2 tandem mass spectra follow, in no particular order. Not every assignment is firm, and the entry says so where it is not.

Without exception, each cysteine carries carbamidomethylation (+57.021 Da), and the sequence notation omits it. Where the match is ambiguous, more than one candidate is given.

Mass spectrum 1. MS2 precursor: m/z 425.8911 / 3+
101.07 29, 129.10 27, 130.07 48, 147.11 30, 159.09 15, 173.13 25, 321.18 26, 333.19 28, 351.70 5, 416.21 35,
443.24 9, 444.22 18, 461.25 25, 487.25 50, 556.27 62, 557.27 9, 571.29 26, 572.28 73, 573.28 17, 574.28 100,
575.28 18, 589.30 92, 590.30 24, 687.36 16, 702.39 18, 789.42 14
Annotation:
147.11: y1 +K
461.25: y4 +EAN
589.30: y5 +K
702.39: y6 +L
351.70: y6^2+
416.21: y7^2+ +K
129.10: y1-18
130.07: y1-17
443.24: y4-18
444.22: y4-17
571.29: y5-18 or y10-18^2+
590.30: y5 M+1
Likeliest peptide: DDVDKLKEANK selected as M+1 (likely, 75%)

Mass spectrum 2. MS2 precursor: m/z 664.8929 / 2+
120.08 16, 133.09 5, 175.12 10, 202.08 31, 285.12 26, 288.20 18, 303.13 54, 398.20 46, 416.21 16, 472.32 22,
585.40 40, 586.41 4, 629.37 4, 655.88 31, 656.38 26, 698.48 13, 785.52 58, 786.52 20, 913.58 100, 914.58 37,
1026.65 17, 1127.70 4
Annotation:
416.21: y4
785.52: b7
913.58: b8 +K
398.20: y4-18
175.12: a2
655.88: prec-18^2+
914.58: b8 M+1
Likeliest peptide: DSRALIEKVGIK (very likely, 85%)

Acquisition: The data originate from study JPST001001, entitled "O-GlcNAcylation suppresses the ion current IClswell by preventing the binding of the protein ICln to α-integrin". The sample was sourced from Homo sapiens. The study asks how O-GlcNAcylation of the protein ICln controls the swelling-activated chloride current IClswell and regulatory volume decrease in a human renal cell line. ICln was immunoprecipitated and the gel band analysed by mass spectrometry to find O-GlcNAcylated residues. The deposit holds a single immunoprecipitate band and its identification result. Proteins were subjected to digestion with trypsin. Instrument: Q Exactive. Fragment masses are of low resolution, good to about 0.5 m/z.